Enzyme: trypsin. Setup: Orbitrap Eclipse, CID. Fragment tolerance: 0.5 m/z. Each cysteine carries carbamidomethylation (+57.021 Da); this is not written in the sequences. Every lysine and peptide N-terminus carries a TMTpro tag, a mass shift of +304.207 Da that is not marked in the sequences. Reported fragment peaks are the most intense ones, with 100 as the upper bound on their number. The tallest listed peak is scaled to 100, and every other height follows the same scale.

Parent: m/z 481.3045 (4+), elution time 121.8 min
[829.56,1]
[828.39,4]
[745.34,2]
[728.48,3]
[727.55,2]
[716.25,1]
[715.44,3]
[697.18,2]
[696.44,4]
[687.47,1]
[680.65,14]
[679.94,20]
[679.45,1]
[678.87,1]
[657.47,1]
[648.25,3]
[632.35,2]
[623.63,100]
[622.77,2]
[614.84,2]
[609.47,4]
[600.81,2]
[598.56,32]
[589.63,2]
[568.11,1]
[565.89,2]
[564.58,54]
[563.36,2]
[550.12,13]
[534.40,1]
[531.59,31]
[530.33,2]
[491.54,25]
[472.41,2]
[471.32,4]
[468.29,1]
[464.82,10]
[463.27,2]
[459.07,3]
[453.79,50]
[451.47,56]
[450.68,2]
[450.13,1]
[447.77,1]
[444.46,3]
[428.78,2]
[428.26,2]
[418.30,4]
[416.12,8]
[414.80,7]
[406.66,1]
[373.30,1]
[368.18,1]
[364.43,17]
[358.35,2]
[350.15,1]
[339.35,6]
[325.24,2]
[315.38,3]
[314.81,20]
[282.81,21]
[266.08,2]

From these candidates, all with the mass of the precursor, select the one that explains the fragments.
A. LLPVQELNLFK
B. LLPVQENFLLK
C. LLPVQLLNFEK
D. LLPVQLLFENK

B
Count the b and y ions that match: 8 for A, 11 for B, 9 for C and 9 for D.

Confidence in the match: 0.99
Peaks accounted for: [(282.81, "y(2)(2+)"), (314.81, "b(3)(2+)"), (364.43, "b(4)(2+)"), (418.30, "b(1)"), (451.47, "y(1)"), (531.59, "b(2)"), (550.12, "b(7)(2+)"), (564.58, "y(2)"), (598.56, "y(7)(2+)"), (623.63, "b(8)(2+)"), (648.25, "y(8)(2+)"), (679.94, "b(9)(2+)")]